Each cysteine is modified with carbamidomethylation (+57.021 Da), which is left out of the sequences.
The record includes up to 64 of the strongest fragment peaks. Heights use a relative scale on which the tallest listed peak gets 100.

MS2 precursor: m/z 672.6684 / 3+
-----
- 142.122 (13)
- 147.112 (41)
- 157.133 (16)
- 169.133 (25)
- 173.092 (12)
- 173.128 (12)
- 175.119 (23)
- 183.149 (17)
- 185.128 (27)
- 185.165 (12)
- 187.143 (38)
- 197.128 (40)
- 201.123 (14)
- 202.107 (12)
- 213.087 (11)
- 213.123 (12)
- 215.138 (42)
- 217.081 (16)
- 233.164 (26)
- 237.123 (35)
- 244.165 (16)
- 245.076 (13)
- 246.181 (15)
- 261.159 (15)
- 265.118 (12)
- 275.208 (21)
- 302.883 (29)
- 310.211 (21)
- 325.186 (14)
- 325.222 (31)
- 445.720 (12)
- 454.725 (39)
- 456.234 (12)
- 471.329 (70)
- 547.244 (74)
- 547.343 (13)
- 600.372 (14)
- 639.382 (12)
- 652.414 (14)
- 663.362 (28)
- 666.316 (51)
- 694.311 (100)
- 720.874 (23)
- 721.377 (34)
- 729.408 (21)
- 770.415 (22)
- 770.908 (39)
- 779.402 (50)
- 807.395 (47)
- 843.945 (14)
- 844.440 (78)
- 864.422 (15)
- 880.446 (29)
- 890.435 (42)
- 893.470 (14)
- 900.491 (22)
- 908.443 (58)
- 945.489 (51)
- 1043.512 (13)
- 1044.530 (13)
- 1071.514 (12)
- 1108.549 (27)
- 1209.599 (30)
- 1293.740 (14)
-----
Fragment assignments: y1 = 147.112, y2 = 275.208, y4 = 471.329, y5 = 600.372, y6 = 729.408, y7 = 844.440, y8 = 945.489, y9 = 1108.549, y10 = 1209.599, b4 = 547.244, b5 = 694.311, b6 = 807.395, b7 = 908.443, b7++ = 454.725, b8 = 1071.514, b4-H2O++ = 265.118, b7-H2O = 890.435, b7-H2O++ = 445.720, a5 = 666.316, a6 = 779.402, a7 = 880.446, a8 = 1043.512, int PV-CO = 169.133, int IT-CO = 187.143, int PV = 197.128, int IT = 215.138, int TD = 217.081, int FI-CO = 233.164, int DE = 245.076, int FI = 261.159, int PVK = 325.222
Proposed sequence: (+26.02)-RGFCFITYTDEEPVKK - 0.80

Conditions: Taxonomy: Mus musculus. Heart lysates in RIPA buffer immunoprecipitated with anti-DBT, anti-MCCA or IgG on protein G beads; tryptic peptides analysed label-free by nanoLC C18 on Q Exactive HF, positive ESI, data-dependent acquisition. Sample conditions: genotype: wild type; treatment: anti-MCCA antibody pull-down. Proteolytic enzyme: trypsin. Fragmentation used: HCD.